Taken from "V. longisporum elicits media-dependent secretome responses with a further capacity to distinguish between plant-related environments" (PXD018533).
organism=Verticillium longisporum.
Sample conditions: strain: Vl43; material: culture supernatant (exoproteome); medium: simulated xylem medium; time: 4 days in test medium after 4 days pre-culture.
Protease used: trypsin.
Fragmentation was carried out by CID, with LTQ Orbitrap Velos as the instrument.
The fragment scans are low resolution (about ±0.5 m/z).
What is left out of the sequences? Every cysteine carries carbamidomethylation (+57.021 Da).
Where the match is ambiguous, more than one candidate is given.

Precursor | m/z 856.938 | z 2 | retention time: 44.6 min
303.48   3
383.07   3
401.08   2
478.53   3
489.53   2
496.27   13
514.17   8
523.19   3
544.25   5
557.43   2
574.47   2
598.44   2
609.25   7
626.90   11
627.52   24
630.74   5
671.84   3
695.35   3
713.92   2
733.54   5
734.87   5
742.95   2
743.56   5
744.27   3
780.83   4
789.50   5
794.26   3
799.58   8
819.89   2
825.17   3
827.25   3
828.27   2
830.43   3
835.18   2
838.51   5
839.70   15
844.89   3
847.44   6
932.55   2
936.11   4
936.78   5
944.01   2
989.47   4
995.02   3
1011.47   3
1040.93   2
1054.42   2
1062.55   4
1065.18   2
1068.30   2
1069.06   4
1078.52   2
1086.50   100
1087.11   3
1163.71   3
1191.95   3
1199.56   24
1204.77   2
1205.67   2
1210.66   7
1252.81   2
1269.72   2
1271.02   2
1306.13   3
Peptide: DIITALPGNADEIENK
Certainty: high, 99%
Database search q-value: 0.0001 | Order taken from the database: I3-A5, G8-E12, I13-K16
Fragment assignments:
303.48   3 (unassigned)
383.07   3 (unassigned)
401.08   2 (unassigned)
478.53   3 (unassigned)
489.53   2 (unassigned)
496.27   13 (b5-H2O)
514.17   8 (b5)
523.19   3 (unassigned)
544.25   5 (unassigned)
557.43   2 (unassigned)
574.47   2 (unassigned)
598.44   2 (unassigned)
609.25   7 (b6-H2O)
626.90   11 (y12-H2O(2+))
627.52   24 (b6)
630.74   5 (unassigned)
671.84   3 (unassigned)
695.35   3 (unassigned)
713.92   2 (unassigned)
733.54   5 (unassigned)
734.87   5 (unassigned)
742.95   2 (y14(2+))
743.56   5 (unassigned)
744.27   3 (unassigned)
780.83   4 (unassigned)
789.50   5 (unassigned)
794.26   3 (unassigned)
799.58   8 (y15(2+))
819.89   2 (unassigned)
825.17   3 (unassigned)
827.25   3 (unassigned)
828.27   2 (unassigned)
830.43   3 (unassigned)
835.18   2 (unassigned)
838.51   5 (unassigned)
839.70   15 (unassigned)
844.89   3 (unassigned)
847.44   6 (unassigned)
932.55   2 (unassigned)
936.11   4 (unassigned)
936.78   5 (unassigned)
944.01   2 (unassigned)
989.47   4 (y9)
995.02   3 (unassigned)
1011.47   3 (unassigned)
1040.93   2 (unassigned)
1054.42   2 (unassigned)
1062.55   4 (unassigned)
1065.18   2 (unassigned)
1068.30   2 (unassigned)
1069.06   4 (unassigned)
1078.52   2 (unassigned)
1086.50   100 (y10)
1087.11   3 (unassigned)
1163.71   3 (unassigned)
1191.95   3 (unassigned)
1199.56   24 (y11)
1204.77   2 (unassigned)
1205.67   2 (unassigned)
1210.66   7 (b12)
1252.81   2 (unassigned)
1269.72   2 (unassigned)
1271.02   2 (unassigned)
1306.13   3 (unassigned)